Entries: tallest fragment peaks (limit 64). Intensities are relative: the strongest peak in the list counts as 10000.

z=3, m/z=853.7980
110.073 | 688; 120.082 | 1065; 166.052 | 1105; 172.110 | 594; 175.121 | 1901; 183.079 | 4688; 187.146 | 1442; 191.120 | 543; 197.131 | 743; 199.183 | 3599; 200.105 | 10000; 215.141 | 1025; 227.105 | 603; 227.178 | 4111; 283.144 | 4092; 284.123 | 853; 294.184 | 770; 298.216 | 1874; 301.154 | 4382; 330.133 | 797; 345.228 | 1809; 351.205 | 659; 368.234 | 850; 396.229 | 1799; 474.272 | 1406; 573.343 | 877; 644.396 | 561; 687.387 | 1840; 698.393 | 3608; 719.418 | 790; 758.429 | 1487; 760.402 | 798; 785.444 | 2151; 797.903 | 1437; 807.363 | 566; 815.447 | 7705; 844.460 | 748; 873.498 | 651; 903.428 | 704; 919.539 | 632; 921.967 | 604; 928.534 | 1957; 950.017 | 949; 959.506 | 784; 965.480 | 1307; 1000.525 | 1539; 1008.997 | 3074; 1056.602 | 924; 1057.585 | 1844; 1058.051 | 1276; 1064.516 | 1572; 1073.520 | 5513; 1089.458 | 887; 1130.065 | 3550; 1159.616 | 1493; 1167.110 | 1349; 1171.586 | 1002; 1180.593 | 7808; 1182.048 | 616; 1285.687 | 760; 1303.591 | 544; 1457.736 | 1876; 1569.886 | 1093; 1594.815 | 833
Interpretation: ILAFDTSNQPLTVSLAEDNQVKR
Certainty: 90%
Modified residues: none; Chemical formula: C111H183N31O38; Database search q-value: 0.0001; Observed mass: 2558.372 Da
Peak labels:
* 120.082 = imm(F)
* 175.121 = y1
* 199.183 = a2
* 227.178 = b2
* 298.216 = b3
* 644.396 = y5
* 785.444 = y14++
* 950.017 = y17++
* 959.506 = y8
* 1000.525 = y18++
* 1058.051 = y19++
* 1159.616 = y10
* 1167.110 = y21++
* 1569.886 = y14

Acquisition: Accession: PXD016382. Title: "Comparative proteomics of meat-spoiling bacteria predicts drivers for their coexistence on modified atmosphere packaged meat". Sample conditions: material: bacterial cells; medium: meat simulation medium; time: exponential growth phase. The proteins underwent trypsin digestion. Peptides were fragmented with HCD and the spectra were recorded on Q Exactive HF-X.